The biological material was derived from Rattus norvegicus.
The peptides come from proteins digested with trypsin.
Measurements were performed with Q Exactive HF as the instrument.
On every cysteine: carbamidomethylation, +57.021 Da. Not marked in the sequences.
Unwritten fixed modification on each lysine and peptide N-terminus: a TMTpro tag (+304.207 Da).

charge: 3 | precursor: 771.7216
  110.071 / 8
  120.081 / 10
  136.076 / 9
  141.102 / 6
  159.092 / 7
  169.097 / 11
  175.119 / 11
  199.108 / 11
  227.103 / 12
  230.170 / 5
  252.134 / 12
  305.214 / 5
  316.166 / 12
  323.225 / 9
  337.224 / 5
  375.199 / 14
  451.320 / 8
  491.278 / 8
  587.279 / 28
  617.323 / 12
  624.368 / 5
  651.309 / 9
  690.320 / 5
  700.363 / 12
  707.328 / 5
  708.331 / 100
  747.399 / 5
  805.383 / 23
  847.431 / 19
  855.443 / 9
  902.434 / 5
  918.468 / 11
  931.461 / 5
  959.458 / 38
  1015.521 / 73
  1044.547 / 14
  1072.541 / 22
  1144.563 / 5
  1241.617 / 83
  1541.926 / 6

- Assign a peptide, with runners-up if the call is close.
  AN(+0.98)CGPPGLPEPAFLPDAER (prob. 0.98)

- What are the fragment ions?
  708.33  b4
1241.62  y11
1015.52  y9
959.46  b7
587.28  y5
805.38  b5
1072.54  b8
847.43  y7
375.20  y3
1044.55  a8
700.36  y6
227.10  internal PE
252.13  internal GPP
316.17  internal PAF
175.12  y1
918.47  y8
199.11  internal PE-CO
169.10  internal PA
120.08  imm F
651.31  b3
491.28  b2
141.10  internal PA-CO
690.32  b4-H2O
305.21  whole tag
931.46  a7
1144.56  y10
902.43  b6

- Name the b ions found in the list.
  b2, b3, b4, b5, b6, b7 and b8.